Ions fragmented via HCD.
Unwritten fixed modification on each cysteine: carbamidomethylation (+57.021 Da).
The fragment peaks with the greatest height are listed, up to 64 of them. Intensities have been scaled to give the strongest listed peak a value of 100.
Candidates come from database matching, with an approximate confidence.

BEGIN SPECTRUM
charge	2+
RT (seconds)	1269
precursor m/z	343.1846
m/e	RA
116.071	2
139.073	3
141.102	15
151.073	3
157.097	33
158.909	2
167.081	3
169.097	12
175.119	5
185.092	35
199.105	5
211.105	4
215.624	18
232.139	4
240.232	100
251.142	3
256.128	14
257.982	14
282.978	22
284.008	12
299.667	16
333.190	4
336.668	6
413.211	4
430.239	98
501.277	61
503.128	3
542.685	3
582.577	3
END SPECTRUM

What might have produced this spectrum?
SPAPTGR (firm, 99%)

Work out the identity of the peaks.
int(PA-CO): 141.102
a2: 157.097
b2-H2O: 167.081
int(PA): 169.097
y1: 175.119
b2: 185.092
y4^2: 215.624
y2: 232.139
y5^2: 251.142
b3: 256.128
y6^2: 299.667
y3: 333.190
y4-NH3: 413.211
y4: 430.239
y5: 501.277

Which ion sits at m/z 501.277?
The peak at m/z 501.277 is the ion y5, which here means the last 5 residues (APTGR), charge 1+.